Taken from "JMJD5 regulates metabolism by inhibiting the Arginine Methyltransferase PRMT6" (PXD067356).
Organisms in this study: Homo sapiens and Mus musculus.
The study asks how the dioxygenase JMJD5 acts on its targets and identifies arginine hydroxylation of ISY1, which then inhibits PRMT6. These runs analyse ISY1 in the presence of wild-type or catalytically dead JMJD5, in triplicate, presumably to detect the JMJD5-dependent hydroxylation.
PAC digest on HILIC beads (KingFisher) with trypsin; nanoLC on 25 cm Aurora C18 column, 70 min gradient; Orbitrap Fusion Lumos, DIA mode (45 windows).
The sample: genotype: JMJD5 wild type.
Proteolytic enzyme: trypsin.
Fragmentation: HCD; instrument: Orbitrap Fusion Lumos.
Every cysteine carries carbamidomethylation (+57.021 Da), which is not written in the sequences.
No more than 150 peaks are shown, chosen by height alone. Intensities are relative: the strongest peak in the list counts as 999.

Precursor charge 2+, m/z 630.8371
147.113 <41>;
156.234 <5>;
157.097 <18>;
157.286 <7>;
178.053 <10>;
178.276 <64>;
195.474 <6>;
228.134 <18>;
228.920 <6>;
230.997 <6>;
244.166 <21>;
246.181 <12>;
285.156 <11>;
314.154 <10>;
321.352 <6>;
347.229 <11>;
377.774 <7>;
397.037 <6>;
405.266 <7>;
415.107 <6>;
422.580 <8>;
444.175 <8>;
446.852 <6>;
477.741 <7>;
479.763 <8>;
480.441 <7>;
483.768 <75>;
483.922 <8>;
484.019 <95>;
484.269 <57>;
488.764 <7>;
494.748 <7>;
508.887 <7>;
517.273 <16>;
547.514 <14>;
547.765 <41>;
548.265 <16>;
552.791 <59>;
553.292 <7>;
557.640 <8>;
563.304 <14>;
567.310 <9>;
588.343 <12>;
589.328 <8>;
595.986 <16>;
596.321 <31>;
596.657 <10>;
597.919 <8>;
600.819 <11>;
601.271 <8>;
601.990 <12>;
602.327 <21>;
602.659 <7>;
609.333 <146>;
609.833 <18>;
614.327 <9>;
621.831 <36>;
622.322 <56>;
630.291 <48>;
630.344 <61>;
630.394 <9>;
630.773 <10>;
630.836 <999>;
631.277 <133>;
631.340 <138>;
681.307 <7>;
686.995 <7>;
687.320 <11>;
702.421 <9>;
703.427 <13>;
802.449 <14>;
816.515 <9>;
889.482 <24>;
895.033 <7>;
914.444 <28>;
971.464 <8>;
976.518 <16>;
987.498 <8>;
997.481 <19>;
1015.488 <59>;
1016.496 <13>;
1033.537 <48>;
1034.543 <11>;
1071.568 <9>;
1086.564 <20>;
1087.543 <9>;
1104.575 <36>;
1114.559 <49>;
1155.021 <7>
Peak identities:
147.11 y1
246.18 y2
347.23 y3
589.33 y6
802.45 y8
889.48 y9
976.52 y10
488.76 y10 2+
1033.54 y11
517.27 y11 2+
1104.58 y12
552.79 y12 2+
157.10 b1
228.13 b2
285.16 b3
914.44 b10
1015.49 b11
1114.56 b12
1086.56 y12-H2O
1087.54 y12-NH3
997.48 b11-H2O
987.50 a11
621.83 precursor-H2O 2+
622.32 precursor-NH3 2+
630.84 precursor 2+
553.29 y12 2+ M+1
631.34 precursor 2+ M+1
1016.50 b11 M+1
1034.54 y11 M+1
Leading candidate: (carb)-LAGSSGRGGQTVK
Estimated probability: 0.85
Next best: something unlisted [0.15]
Modified residues: carbamylation on the N-terminus
Elemental formula: C50H89N19O19
Calculated monoisotopic mass: 1259.6582 Da
Mass error: +1.1 ppm
Protein match: Plakophilin-2 (PKP2, Q99959)
Species: Homo sapiens
Measured neutral mass: 1259.660 Da
Residues the ladder does not order: G6-R7, G8-Q10